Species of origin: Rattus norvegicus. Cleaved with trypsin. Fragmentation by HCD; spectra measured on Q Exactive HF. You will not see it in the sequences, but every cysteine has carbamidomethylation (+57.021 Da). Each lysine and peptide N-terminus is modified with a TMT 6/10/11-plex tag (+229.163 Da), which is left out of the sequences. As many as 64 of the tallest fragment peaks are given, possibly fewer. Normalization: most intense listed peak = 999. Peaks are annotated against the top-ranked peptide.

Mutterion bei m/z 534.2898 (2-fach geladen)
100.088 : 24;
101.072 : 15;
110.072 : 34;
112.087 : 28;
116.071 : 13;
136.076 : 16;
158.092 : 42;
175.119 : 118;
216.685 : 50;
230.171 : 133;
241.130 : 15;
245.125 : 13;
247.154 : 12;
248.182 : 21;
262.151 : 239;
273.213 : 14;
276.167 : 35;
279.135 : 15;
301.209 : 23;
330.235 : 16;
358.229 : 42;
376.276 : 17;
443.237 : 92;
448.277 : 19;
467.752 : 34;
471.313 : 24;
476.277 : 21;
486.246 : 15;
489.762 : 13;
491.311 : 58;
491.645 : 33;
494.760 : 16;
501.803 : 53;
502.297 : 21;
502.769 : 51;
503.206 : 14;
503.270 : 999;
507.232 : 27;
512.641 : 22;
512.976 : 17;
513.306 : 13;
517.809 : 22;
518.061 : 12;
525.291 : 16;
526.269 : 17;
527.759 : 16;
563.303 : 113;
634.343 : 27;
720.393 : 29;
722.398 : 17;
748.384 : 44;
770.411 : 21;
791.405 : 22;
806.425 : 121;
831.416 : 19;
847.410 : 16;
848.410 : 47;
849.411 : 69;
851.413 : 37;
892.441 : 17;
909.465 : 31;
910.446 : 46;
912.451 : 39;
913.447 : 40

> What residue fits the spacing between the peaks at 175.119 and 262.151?
Measured gap 87.032 versus residue mass 87.032: a match to serine (S).

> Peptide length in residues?
7 residues.

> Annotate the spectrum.
y2 (262.15), cleaved tag (230.17), b5 (806.43), y1 (175.12), y1-NH3 (158.09), b1 (358.23), immonium R-NH3 (112.09), b2 (471.31), a1 (330.24), immonium Y (136.08), immonium Q (101.07), y2-NH3 (245.13)

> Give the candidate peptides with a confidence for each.
QLYGDSR
Reliability: 90%

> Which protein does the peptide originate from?
CCM2 scaffold protein (Ccm2, A0A8I5ZT10), residues 385 to 391.

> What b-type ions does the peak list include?
b1, b2 and b5.

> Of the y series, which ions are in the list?
y1 and y2.

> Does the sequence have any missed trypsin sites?
It has none.